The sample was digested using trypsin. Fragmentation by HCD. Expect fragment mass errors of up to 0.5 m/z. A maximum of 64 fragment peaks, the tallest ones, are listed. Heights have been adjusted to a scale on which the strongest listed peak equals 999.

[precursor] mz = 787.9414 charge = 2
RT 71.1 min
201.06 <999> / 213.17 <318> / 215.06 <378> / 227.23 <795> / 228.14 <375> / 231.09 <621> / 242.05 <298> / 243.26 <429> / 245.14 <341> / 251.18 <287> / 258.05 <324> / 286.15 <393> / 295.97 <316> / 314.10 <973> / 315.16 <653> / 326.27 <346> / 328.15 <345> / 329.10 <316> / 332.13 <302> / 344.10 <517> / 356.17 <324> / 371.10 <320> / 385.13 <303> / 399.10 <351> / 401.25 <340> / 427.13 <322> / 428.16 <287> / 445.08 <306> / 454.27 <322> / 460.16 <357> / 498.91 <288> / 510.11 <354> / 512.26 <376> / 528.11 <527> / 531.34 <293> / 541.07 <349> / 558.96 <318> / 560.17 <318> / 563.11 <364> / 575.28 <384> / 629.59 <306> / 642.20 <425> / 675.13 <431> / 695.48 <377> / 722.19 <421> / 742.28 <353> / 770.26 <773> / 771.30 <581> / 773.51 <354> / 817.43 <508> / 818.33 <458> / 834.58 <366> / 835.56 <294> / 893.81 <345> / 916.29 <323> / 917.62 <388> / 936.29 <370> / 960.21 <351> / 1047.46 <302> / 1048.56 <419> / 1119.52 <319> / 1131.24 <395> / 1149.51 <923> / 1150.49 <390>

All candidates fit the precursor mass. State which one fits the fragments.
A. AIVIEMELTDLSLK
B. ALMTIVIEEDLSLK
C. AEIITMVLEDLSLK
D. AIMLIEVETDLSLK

C, peptide AEIITMVLEDLSLK. b and y ions matched in the spectrum: 3 for A, 5 for B, 9 for C and 4 for D.

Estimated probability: 99%
What each peak is: y4 at 460.16; y5 at 575.28; y7 at 817.43; y9 at 1047.46; b2 at 201.06; b3 at 314.10; b4 at 427.13; b5 at 528.11; y2-H2O at 242.05; a3 at 286.15